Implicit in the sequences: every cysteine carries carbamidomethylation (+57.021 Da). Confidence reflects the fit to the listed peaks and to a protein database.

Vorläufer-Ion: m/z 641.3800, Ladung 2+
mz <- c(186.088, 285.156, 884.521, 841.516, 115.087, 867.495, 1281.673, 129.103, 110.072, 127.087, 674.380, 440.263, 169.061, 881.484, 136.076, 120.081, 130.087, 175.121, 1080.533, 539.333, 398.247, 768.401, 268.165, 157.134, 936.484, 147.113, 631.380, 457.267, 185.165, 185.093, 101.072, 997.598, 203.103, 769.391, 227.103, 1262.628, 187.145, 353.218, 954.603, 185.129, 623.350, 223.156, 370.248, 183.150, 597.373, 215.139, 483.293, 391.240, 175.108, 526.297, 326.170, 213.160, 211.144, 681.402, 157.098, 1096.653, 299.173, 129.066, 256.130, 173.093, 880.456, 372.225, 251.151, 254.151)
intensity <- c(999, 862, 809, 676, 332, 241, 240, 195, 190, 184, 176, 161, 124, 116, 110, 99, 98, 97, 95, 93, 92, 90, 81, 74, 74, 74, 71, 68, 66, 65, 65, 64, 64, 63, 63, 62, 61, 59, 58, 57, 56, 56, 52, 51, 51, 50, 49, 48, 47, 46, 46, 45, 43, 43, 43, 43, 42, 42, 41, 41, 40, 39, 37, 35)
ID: GQVLPIGGLK[Carbamyl]EK
Est. probability: 0.40
Alternatives: -
Peak annotations: imm Q = 101.072, y1-18 = 129.103, y1-17 = 130.087, y1 = 147.113, b2-17 = 169.061, LP-28 internal = 183.150, VL-28 internal = 185.165, b2 = 186.088, LP internal = 211.144, VL internal = 213.160, PIG internal = 268.165, b3 = 285.156, a4 = 370.248, b4 = 398.247, y6 = 674.380, y8-17 = 867.495, y8 = 884.521, y9 = 997.598, y10 = 1096.653

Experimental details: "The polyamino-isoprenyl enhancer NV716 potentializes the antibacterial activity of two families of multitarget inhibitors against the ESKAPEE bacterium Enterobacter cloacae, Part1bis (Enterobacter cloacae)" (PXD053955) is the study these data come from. This one is from Enterobacter cloacae. Experimental condition: strain: ATCC 23355; material: cell lysate; extract: streptavidin enrichment of click-labelled proteins. Protein cleavage by trypsin. Measured on Q Exactive Plus. Fragments with a clear isotope pattern were recalculated as singly charged ions.